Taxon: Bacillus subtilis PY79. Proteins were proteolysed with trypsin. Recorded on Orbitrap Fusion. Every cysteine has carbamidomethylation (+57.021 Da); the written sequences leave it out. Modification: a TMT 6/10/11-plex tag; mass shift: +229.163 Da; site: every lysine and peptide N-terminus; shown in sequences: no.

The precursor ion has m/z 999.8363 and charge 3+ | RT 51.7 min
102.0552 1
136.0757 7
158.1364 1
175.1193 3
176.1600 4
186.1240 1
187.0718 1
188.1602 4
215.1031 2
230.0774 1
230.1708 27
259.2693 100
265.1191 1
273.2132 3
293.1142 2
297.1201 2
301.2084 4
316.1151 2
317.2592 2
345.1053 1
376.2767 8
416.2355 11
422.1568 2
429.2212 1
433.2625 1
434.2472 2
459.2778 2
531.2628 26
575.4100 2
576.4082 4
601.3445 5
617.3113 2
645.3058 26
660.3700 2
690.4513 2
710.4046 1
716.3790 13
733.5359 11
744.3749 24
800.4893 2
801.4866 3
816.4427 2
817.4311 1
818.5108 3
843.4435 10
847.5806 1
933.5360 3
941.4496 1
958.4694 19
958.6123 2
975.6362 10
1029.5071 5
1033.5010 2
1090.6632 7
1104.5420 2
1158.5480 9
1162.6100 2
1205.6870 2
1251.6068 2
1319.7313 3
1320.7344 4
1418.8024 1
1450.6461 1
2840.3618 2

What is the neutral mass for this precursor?
2996.487 Da; that is (m/z − 1.00728) times 3.

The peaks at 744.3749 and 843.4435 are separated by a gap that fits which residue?
The gap amounts to 99.0686; the matching residue is valine (V) at residue mass 99.0684.

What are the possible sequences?
ADDNVVDAEYEEVNDDQNKK (confidence 99%)

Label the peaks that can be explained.
imm E 102.0552 | imm Y 136.0757 | internal DA 187.0718 | internal VD 215.1031 | internal DN 230.0774 | cleaved tag 230.1708 | internal EY-CO 265.1191 | a1 273.2132 | internal EY 293.1142 | b1 301.2084 | internal DAE 316.1151 | internal DDN 345.1053 | y1 376.2767 | b2 416.2355 | internal EYE 422.1568 | b3 531.2628 | a4 617.3113 | b4 645.3058 | y7²⁺ 660.3700 | a5 716.3790 | y2 733.5359 | b5 744.3749 | b6 843.4435 | y3 847.5806 | b7-NH3 941.4496 | b7 958.4694 | y4-NH3 958.6123 | y4 975.6362 | b8 1029.5071 | y5 1090.6632 | b9 1158.5480 | y6 1205.6870 | y7 1319.7313 | y7+i 1320.7344 | y8 1418.8024 | b11 1450.6461

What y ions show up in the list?
y1, y2, y3, y4, y5, y6, y7 and y8.

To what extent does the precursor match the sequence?
Expected m/z 999.8346; deviation +1.7 ppm.

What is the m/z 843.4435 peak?
The annotation at m/z 843.4435 is b6, which stands for the first 6 residues (ADDNVV), charge 1+.